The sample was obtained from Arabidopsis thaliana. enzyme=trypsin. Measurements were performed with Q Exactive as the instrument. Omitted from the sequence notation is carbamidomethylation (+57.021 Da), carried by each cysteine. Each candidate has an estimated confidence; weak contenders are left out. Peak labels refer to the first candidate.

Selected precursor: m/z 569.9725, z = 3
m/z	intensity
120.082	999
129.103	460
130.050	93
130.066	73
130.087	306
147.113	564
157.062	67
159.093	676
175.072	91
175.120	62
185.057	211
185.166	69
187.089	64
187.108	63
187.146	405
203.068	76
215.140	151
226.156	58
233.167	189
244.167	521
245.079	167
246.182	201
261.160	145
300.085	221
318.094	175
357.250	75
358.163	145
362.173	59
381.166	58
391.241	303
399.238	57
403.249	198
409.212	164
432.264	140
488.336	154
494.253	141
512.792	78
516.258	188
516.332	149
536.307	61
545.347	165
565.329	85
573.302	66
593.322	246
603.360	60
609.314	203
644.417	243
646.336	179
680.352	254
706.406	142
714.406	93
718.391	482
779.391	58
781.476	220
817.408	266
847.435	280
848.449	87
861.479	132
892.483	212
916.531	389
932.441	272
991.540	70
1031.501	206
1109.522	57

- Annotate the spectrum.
  m/z 120.082: imm. F
m/z 129.103: y1-H2O
m/z 130.087: y1-NH3
m/z 147.113: y1
m/z 226.156: y2-H2O
m/z 244.167: y2
m/z 357.250: y3
m/z 358.163: int DEL
m/z 403.249: b3
m/z 488.336: a4
m/z 516.332: b4
m/z 603.360: b5
m/z 714.406: y6
m/z 718.391: b6
m/z 847.435: b7
m/z 861.479: y7
m/z 1109.522: b9

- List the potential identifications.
  * RVFISDEFDELLPK (99%)

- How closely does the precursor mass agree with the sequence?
  The theoretical value, m/z 569.9699, yields a relative error of +4.5 ppm.